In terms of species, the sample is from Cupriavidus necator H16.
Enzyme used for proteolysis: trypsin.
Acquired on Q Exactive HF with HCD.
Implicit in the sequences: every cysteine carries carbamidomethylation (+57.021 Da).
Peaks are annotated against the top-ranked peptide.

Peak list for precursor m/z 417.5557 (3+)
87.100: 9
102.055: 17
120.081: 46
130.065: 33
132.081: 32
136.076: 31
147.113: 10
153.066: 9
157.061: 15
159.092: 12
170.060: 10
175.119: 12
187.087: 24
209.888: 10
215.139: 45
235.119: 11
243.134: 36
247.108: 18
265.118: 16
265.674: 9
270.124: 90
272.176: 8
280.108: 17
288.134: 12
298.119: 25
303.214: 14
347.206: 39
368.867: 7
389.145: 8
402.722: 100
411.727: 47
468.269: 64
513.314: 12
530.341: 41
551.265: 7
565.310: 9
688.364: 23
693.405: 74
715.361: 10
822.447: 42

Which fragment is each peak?
y1 +K = 147.113; y2 +R = 303.214; y4 +NI = 530.341; y4^2 = 265.674; y5 +Y = 693.405; y5^2 = 347.206; y6 +E = 822.447; y6^2 = 411.727; y7^2 +I = 468.269; y4-17 = 513.314; y6-18^2 = 402.722; b2-18 = 298.119; a1 = 102.055; a2 = 288.134; internal IE-28 = 215.139; internal IE = 243.134; immonium Y = 136.076; immonium W = 159.092

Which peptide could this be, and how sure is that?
{"EWIEYNIRK": 0.99}

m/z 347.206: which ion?
Assignment for m/z 347.206: y5^2, i.e. the last 5 residues (YNIRK), charge 2+.

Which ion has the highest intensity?
For m/z 402.722, the assignment is y6-18^2: the last 6 residues (EYNIRK), charge 2+ after loss of water.

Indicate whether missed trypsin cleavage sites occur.
missed=1; after R8.

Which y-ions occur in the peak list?
y1, y2, y4, y5, y6 and y7.